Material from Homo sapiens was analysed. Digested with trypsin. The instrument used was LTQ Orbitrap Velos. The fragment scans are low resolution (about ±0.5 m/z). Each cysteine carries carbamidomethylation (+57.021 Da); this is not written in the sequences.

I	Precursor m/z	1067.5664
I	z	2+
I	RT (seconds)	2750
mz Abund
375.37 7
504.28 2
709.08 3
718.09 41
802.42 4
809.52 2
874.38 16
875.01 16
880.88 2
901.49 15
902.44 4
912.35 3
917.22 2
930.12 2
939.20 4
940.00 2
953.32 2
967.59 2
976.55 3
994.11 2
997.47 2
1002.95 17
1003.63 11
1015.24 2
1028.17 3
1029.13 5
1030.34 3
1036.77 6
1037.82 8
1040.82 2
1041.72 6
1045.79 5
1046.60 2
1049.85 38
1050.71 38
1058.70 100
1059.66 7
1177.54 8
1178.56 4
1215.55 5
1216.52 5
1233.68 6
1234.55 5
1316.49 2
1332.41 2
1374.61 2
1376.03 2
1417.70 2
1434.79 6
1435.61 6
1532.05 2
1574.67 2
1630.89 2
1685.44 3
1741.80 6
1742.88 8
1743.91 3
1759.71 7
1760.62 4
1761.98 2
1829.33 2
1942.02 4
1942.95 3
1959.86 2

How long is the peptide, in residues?
18 residues long.

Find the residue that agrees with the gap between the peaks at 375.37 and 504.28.
The interval measures 128.91 and matches glutamate (E), residue mass 129.04.

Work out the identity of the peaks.
375.37 [y3+] | 504.28 [y4+] | 802.42 [y7+] | 901.49 [y8+] | 1177.54 [y10+] | 1434.79 [y12+] | 718.09 [y12++] | 874.38 [y15++] | 1002.95 [y17++] | 1233.68 [b10+] | 1630.89 [b14+] | 1759.71 [b15+] | 1959.86 [b17+] | 1417.70 [y12-NH3+] | 1215.55 [b10-H2O+] | 1216.52 [b10-NH3+] | 1741.80 [b15-H2O+] | 1742.88 [b15-NH3+] | 1942.02 [b17-H2O+] | 1058.70 [parent-H2O++] | 902.44 [y8+ isotope] | 1178.56 [y10+ isotope] | 1234.55 [b10+ isotope] | 1435.61 [y12+ isotope] | 1743.91 [b15-NH3+ isotope] | 1760.62 [b15+ isotope]

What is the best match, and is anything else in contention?
EKEIAETRFEVAQVESLR [firm, 99%]

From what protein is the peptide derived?
Nucleoprotein TPR (TPR, P12270), residues 1206 to 1223.

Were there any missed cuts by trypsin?
2 missed: after K2 and R8.

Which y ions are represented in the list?
y3, y4, y7, y8, y10, y12, y15 and y17.

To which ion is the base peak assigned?
Identity of m/z 1058.70: parent-H2O++ - the whole peptide after loss of water.